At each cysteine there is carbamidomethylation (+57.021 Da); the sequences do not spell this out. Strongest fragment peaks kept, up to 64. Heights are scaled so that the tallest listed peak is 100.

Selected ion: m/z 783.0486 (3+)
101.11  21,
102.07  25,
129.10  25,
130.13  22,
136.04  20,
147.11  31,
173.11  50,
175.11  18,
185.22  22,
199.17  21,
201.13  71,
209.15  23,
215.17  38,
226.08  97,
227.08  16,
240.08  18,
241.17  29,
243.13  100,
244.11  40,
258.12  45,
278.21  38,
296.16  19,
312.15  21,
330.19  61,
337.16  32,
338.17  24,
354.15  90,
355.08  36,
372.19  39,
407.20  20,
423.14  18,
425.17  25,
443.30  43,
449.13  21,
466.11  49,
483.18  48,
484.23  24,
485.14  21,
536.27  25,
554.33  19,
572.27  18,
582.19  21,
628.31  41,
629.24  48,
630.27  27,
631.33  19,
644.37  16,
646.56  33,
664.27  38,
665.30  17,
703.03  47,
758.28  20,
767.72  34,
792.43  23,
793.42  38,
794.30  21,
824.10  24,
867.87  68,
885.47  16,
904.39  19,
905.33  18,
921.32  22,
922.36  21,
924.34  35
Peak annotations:
mz,ion
102.07,a1
129.10,y1-H2O
147.11,y1
226.08,b2-H2O
278.21,y2
354.15,b3-H2O
372.19,b3
407.20,y3
483.18,b4-H2O
536.27,y4
629.24,b11++
646.56,y11++
664.27,y5 or b12++
703.03,y12++
767.72,y13++
793.42,y6
794.30,y6 13C
824.10,y14++
867.87,y15++
904.39,y7-NH3
921.32,y7
924.34,y16++
Peptide: ENQEISLELEAAVQEKEEMK, confident
Mods: none | Chemical formula: C98H163N25O39S | Theoretical neutral mass: 2346.1261 Da | Intensity explained: 41% | Bonds covered: 14 of 19 | Observed mass: 2346.124 Da | Order taken from the database: E1-Q3, E10-A11, A12-V13, E15-K16

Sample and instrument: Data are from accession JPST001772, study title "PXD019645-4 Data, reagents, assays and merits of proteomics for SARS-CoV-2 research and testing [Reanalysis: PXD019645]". Digestion of the proteins employed trypsin. The instrument was Orbitrap Fusion Lumos. Fragment tolerance: 0.5 m/z.